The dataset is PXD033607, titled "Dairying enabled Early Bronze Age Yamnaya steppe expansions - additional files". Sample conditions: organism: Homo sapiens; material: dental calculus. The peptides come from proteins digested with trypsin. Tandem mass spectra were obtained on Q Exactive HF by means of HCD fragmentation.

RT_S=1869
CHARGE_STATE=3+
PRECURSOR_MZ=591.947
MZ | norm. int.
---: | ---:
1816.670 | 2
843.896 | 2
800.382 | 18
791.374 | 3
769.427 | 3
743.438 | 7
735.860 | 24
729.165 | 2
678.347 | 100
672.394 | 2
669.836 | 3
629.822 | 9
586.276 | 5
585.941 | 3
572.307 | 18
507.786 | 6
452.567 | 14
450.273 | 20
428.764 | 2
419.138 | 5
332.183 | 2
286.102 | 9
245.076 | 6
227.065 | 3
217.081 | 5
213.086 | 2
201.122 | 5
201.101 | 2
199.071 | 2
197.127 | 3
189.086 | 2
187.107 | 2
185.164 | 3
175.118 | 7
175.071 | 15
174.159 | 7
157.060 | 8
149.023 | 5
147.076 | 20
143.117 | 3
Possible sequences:
1. SSEDPN[+0.9840]EDIVERNIR [almost certain]
Modified residues: deamidation on N6
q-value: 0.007
Order taken from the database: I9-I14
Ions assigned:
- y1, 175.118
- y7^2, 450.273
- y8^2, 507.786
- y9^2, 572.307
- y10^2, 629.822
- y11^2, 678.347
- y12^2, 735.860
- y13^2, 800.382
- y14^2, 843.896
- b2, 175.071
- b4, 419.138
- y6-NH3, 769.427
- y11-NH3^2, 669.836
- y13-H2O^2, 791.374
- b2-H2O, 157.060
- b3-H2O, 286.102
- a2, 147.076
- precursor-H2O^3, 585.941
- internal-SE-CO, 189.086
- internal-SE-H2O, 199.071
- internal-DP, 213.086
- internal-SE, 217.081
- internal-ED-H2O, 227.065
- internal-ED, 245.076
- precursor-H2O^3 iso1, 586.276